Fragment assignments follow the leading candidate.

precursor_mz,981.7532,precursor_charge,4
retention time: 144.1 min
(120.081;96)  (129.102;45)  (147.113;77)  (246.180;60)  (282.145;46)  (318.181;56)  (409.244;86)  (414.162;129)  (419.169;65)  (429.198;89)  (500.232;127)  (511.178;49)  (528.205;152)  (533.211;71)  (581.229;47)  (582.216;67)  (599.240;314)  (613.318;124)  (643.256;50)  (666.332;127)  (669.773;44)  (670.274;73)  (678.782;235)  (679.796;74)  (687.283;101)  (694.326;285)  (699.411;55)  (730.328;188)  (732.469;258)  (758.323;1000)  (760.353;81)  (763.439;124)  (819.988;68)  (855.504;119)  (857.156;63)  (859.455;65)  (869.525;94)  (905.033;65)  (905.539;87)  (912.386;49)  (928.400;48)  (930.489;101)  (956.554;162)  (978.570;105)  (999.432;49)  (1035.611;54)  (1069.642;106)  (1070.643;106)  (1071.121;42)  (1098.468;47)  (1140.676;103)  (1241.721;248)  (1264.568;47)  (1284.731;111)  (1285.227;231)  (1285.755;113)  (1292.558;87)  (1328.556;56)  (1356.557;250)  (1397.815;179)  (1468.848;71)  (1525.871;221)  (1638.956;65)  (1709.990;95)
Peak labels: 147.11 -> y1; 246.18 -> y2; 409.24 -> y3; 732.47 -> y6; 869.53 -> y7; 956.55 -> y8; 1069.64 -> y9; 1140.68 -> y10; 1241.72 -> y11; 1397.82 -> y13; 699.41 -> y13++; 1468.85 -> y14; 1525.87 -> y15; 763.44 -> y15++; 1638.96 -> y16; 819.99 -> y16++; 1709.99 -> y17; 855.50 -> y17++; 905.03 -> y18++; 978.57 -> y19++; 1284.73 -> y25++; 419.17 -> b3; 533.21 -> b5; 687.28 -> b7; 758.32 -> b8; 999.43 -> b11; 1356.56 -> b15; 678.78 -> b15++; 928.40 -> b20++; 129.10 -> y1-H2O; 694.33 -> b8-CH4SO; 1292.56 -> b15-CH4SO; 669.77 -> b15-H2O++; 730.33 -> a8; 1328.56 -> a15; 318.18 -> internal FVA; 414.16 -> internal PGSGD; 429.20 -> internal PTTE; 500.23 -> internal PTTEA; 528.21 -> internal PGSGDN; 613.32 -> internal PTTEAL; 120.08 -> Imm-F; 905.54 -> y18++ isotope; 1070.64 -> y9 isotope; 1285.23 -> y25++ isotope
First choice: RM[+15.9949]DGGPGAPGSGDNAPTTEALFVALGAGVTALSHPLLYVK
Estimated confidence: 99%
Mods: oxidation on M2
Monoisotopic mass: 3922.9887 Da
Mass error: -1.3 ppm
Protein: Mitochondrial carrier homolog 1 (Mtch1, Q791T5)
Taxon: Mus musculus
Residues whose order the peaks leave open: R1-D3, P6-G7, P9-S11, G12-A15, P16-A20, G28-V29, P35-L37

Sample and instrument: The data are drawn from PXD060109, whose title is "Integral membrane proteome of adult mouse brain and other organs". The sample derives from Mus musculus. Sample conditions: genotype: wild type; material: lung; extract: integral membrane fraction (carbonate-extracted); time: adult. Protease used: trypsin.